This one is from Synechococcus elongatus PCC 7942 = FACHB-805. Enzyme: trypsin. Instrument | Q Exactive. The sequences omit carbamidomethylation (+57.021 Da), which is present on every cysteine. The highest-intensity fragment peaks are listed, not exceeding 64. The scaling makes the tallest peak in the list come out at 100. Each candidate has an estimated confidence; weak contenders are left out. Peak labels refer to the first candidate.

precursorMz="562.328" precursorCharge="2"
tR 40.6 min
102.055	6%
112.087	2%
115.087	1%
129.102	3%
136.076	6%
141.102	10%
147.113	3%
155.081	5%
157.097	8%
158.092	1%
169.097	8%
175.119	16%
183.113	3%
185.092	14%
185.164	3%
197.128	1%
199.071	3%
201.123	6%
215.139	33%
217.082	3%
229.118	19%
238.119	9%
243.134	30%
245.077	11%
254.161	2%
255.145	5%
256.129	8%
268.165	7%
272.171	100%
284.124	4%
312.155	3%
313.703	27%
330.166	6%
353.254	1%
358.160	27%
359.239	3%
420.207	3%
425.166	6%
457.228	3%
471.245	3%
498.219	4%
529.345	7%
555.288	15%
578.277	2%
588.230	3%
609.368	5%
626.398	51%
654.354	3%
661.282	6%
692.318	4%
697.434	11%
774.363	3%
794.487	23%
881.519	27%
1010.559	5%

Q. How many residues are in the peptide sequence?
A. The peptide has 11 residues.

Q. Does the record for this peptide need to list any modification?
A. Nope.

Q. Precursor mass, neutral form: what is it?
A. M = (m/z − 1.00728) × 2 = 1122.641 Da.

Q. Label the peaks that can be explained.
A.
* 175.119 = y1 +R
* 359.239 = y3 +IA
* 529.345 = y5 +GI
* 626.398 = y6 +P
* 313.703 = y6++
* 697.434 = y7 +A
* 794.487 = y8 +P
* 881.519 = y9 +S
* 1010.559 = y10 +E
* 243.134 = b2 +IE
* 330.166 = b3 +S
* 158.092 = y1-NH3
* 609.368 = y6-NH3
* 312.155 = b3-H2O
* 215.139 = a2
* 141.102 = int. PA-CO
* 155.081 = int. PG
* 157.097 = int. SP-CO
* 169.097 = int. PA
* 185.092 = int. SP
* 199.071 = int. ES-H2O
* 217.082 = int. ES
* 238.119 = int. SPA-H2O
* 256.129 = int. SPA
* 268.165 = int. PGI
* 102.055 = immonium E
* 112.087 = immonium R-NH3

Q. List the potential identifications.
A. IESPAPGIIAR (prob. 0.99)

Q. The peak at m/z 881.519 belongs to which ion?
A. The signal at m/z 881.519 is annotated y9: the last 9 residues (SPAPGIIAR), charge 1+.

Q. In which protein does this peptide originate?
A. ATP synthase subunit alpha (atpA, Q31RF1), residues 130 to 140 (shared; other genes: 1).

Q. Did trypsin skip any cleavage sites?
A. None were missed.